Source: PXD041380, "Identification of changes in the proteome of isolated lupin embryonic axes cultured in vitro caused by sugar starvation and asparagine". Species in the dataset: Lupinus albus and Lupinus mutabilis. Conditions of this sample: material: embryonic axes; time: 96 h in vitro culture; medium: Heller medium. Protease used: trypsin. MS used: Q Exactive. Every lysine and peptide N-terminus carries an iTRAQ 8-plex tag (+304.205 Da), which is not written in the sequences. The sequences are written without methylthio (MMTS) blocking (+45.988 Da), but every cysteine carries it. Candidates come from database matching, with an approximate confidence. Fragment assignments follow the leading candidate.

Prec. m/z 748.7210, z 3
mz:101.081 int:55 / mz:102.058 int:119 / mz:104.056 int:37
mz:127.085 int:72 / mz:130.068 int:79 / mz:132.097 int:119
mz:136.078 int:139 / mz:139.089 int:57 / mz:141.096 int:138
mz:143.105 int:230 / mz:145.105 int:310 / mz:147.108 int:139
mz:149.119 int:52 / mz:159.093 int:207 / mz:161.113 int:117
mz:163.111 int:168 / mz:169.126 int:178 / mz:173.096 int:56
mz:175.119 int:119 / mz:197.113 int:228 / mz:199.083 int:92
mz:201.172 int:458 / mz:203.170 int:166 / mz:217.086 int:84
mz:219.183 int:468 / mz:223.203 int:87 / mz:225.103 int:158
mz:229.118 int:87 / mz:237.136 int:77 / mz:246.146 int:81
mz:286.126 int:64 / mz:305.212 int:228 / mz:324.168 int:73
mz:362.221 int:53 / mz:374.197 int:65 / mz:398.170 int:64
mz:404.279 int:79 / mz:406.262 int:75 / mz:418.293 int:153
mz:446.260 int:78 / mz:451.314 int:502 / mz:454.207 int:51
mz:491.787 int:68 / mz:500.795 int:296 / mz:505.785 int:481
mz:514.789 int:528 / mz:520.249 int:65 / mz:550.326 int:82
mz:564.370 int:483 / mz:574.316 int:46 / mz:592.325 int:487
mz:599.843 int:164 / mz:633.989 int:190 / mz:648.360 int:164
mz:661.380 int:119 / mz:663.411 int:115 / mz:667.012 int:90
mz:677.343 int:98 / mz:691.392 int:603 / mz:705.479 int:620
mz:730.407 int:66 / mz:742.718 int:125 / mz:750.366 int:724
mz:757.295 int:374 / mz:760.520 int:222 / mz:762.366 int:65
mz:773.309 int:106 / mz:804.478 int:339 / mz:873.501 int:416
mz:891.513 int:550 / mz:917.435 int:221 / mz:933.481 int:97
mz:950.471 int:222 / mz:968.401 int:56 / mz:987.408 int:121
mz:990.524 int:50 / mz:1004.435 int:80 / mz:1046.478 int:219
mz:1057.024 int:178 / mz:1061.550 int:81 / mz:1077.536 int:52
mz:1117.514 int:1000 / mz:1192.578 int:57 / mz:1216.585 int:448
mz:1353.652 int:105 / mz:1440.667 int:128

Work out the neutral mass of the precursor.
The calculation (m/z − 1.00728) × 3 returns 2243.141 Da.

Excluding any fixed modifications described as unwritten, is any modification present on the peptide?
No, none to report.

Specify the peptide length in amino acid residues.
Its length is 18 residues.

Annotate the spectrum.
y2 = 246.146; y8 = 917.435; y9 = 1046.478; y10 = 1117.514; y11 = 1216.585; y12 = 1353.652; y13 = 1440.667; b1 = 406.262; b3 = 592.325; b4 = 691.392; b5 = 804.478; b6 = 891.513; b7 2+ = 514.789; b9 2+ = 599.843; b15 2+ = 950.471; b17 2+ = 1057.024; y2-NH3 = 229.118; b3-H2O = 574.316; b6-H2O = 873.501; b7-H2O 2+ = 505.785; parent-H2O 3+ = 742.718; internal SHV = 324.168; whole tag = 305.212

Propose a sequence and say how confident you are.
TGEVISHVAEGDREDVNL
ID confidence: firm

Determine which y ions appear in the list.
y2, y8, y9, y10, y11, y12 and y13.